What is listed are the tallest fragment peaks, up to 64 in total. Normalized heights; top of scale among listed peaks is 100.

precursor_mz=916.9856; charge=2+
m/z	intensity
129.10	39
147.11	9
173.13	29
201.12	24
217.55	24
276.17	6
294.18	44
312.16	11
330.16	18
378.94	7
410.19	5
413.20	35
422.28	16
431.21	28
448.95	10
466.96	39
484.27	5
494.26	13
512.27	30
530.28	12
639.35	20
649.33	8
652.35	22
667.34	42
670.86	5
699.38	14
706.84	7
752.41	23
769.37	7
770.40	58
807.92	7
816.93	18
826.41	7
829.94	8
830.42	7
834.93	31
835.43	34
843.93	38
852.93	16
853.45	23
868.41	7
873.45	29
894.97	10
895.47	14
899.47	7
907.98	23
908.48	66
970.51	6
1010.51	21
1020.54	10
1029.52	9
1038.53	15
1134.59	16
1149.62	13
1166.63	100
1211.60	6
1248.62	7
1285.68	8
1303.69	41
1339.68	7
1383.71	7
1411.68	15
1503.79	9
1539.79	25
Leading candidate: TVETVHPVRDNYKFK, very strong
Elemental formula: C83H129N23O24
Calculated monoisotopic mass: 1831.9581 Da
Precursor error: -0.8 ppm
Explained intensity: 74%
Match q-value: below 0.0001
Source protein: HECT domain E3 ubiquitin protein ligase 4 (Hectd4, E9Q2E4)
Protein's organism: Mus musculus
Neutral mass: 1831.957 Da
Order not fixed by the main ion series: T1-V2, P7-V8, R9-D10
Ion assignments:
- 147.11: y1 +K
- 294.18: y2 +F
- 422.28: y3 +K
- 699.38: y5 +NY
- 970.51: y7 +RD
- 1166.63: y9 +PV
- 1303.69: y10 +H
- 652.35: y10(2+)
- 1503.79: y12 +TV
- 752.41: y12(2+)
- 816.93: y13(2+) +E
- 201.12: b2 +TV
- 330.16: b3 +E
- 431.21: b4 +T
- 530.28: b5 +V
- 667.34: b6 +H
- 1134.59: b10
- 1248.62: b11 +N
- 1411.68: b12 +Y
- 1539.79: b13 +K
- 770.40: b13(2+)
- 843.93: b14(2+) +F
- 129.10: y1-18
- 276.17: y2-18
- 1149.62: y9-17
- 1285.68: y10-18
- 807.92: y13-18(2+)
- 312.16: b3-18
- 413.20: b4-18
- 512.27: b5-18
- 649.33: b6-18
- 834.93: b14-18(2+)
- 835.43: b14-17(2+)
- 173.13: a2
- 639.35: a6
- 907.98: prec-18(2+)
- 908.48: prec-17(2+)

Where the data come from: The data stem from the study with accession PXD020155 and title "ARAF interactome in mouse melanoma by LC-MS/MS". Species: Mus musculus. Cleavage enzyme: trypsin. The mass spectrometer used was Q Exactive HF-X, with HCD as the fragmentation method.